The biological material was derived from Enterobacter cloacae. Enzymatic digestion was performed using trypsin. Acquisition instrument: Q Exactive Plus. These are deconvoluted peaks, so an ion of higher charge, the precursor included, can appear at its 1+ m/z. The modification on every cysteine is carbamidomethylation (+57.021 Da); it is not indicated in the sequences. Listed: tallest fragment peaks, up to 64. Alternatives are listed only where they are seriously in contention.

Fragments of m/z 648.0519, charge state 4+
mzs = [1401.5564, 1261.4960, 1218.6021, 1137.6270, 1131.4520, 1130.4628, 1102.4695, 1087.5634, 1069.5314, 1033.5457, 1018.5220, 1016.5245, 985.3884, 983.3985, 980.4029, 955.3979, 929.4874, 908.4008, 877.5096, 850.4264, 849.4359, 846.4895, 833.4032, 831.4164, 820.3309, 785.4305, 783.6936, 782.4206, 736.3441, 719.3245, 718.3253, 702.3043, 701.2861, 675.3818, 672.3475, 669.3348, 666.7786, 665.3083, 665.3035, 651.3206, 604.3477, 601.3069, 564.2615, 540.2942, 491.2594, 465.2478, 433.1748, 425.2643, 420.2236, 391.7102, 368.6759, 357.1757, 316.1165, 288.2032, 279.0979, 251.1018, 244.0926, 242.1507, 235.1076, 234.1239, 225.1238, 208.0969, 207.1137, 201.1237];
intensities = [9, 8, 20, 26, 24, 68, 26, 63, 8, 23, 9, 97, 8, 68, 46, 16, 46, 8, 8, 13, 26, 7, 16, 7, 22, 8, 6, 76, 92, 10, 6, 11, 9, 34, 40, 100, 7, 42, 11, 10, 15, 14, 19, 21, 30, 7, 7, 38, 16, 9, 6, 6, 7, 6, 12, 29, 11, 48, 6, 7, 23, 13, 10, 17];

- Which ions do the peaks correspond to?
  - 288.2032: y2
- 425.2643: y3
- 540.2942: y4
- 669.3348: y5
- 782.4206: y6
- 391.7102: y6^2
- 929.4874: y7
- 465.2478: y7^2
- 1016.5245: y8
- 1087.5634: y9
- 1218.6021: y10
- 242.1507: b2
- 651.3206: y5-18
- 225.1238: b2-17
- 433.1748: int. PGYD

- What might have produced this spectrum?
  IQPGYDHSYYFMASFIEDHLR (confidence 0.99)

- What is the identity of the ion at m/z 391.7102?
  The signal at m/z 391.7102 is annotated y6^2: the last 6 residues (IEDHLR), charge 2+.

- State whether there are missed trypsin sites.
  The peptide contains none.